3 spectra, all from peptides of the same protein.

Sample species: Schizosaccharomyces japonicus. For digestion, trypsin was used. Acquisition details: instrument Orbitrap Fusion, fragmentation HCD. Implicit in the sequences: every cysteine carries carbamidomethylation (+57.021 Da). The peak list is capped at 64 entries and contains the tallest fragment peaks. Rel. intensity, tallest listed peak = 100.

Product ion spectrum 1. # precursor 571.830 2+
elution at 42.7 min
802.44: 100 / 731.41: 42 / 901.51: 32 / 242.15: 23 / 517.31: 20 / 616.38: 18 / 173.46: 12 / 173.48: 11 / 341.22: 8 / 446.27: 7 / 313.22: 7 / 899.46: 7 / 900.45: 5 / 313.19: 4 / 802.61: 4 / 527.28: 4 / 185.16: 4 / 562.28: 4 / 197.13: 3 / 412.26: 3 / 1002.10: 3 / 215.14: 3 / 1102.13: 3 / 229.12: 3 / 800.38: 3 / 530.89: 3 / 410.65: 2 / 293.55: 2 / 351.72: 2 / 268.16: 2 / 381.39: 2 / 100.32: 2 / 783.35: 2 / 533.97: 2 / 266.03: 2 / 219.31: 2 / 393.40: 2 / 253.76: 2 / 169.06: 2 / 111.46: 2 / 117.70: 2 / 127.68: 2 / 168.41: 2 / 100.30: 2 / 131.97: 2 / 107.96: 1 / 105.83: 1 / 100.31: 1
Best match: AGLVADVAAISR [99%]
Explained peaks: {"y8": 802.44, "y7": 731.41, "y9": 901.51, "b3": 242.15, "y5": 517.31, "y6": 616.38, "b4": 341.22, "y4": 446.27, "a4": 313.22, "b6": 527.28, "b5": 412.26}

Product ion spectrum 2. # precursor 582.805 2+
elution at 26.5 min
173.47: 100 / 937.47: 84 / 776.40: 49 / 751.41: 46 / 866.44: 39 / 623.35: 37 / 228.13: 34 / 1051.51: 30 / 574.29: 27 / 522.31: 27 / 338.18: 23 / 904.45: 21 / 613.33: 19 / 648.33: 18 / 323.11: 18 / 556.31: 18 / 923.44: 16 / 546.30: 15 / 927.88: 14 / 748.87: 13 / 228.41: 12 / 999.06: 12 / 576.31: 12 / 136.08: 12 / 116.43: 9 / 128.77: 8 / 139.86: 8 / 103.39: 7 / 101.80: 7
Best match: LNADQTAIYR [99%]
Explained peaks: {"y8": 937.47, "y6": 751.41, "y7": 866.44, "y5": 623.35, "b2": 228.13, "y9": 1051.51, "prec-NH3++": 574.29, "y4": 522.31, "y2": 338.18, "immonium Y": 136.08}

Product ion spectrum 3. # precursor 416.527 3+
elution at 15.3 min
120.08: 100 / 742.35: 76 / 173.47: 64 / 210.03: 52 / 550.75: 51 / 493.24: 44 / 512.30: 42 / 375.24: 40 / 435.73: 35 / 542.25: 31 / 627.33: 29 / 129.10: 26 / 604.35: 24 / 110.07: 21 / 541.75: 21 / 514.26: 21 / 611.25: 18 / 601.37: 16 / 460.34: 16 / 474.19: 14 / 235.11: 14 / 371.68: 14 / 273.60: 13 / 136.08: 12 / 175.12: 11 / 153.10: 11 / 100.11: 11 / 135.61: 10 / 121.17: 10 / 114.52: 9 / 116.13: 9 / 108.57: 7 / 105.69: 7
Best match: FDDKDDHISR [99%]
Explained peaks: {"immonium F": 120.08, "y6": 742.35, "y9++": 550.75, "y8++": 493.24, "y4": 512.30, "y3": 375.24, "y7++": 435.73, "y9-NH3++": 542.25, "y5": 627.33, "immonium H": 110.07, "y9-H2O++": 541.75, "a2": 235.11, "y6++": 371.68, "y1": 175.12}

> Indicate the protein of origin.
Aminopeptidase (ape2, B6JXP0).

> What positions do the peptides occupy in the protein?
LNADQTAIYR (543-552), AGLVADVAAISR (580-591), FDDKDDHISR (660-669).

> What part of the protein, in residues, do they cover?
Sequence coverage is 4% (32 of 883 residues).